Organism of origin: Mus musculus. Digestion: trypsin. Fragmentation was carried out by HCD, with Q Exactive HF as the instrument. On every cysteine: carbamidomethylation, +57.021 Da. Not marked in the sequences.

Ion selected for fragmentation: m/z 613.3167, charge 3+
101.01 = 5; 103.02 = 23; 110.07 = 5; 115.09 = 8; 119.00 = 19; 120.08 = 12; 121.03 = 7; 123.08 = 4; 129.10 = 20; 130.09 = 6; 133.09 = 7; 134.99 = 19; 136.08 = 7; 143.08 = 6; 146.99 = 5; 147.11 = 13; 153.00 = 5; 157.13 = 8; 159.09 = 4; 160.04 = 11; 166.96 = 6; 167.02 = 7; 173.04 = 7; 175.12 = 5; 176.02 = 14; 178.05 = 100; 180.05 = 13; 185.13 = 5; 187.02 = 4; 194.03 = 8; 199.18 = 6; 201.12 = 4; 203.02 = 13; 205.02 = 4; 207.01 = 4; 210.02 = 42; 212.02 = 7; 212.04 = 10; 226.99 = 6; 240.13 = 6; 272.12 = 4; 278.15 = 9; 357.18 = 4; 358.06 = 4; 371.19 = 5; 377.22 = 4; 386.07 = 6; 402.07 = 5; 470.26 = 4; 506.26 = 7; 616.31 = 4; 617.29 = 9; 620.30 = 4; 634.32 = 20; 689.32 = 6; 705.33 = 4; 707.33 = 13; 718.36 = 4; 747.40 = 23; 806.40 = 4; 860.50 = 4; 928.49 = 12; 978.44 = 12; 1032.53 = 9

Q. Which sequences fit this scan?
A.
#1 AAEKGYSVGDLLQEVMK (prob. 0.99)

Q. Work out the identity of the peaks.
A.
747.40  y6
129.10  y1-H2O
634.32  y5
147.11  y1
707.33  b7
978.44  b10
278.15  y2
617.29  y5-NH3
1032.53  y9
115.09  a2
136.08  Y immonium
506.26  y4
689.32  b7-H2O
130.09  y1-NH3
143.08  b2
371.19  internal LQE
357.18  internal QEV
620.30  b6
860.50  y7
377.22  y3
806.40  b8
272.12  b3
616.31  y5-H2O
470.26  internal DLLQ

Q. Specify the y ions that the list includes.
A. y1, y2, y3, y4, y5, y6, y7 and y9.

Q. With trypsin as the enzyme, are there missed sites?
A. 1 in total, after K4.

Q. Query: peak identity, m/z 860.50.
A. The ion y7 gives the peak at m/z 860.50; it corresponds to the last 7 residues (LLQEVMK), charge 1+.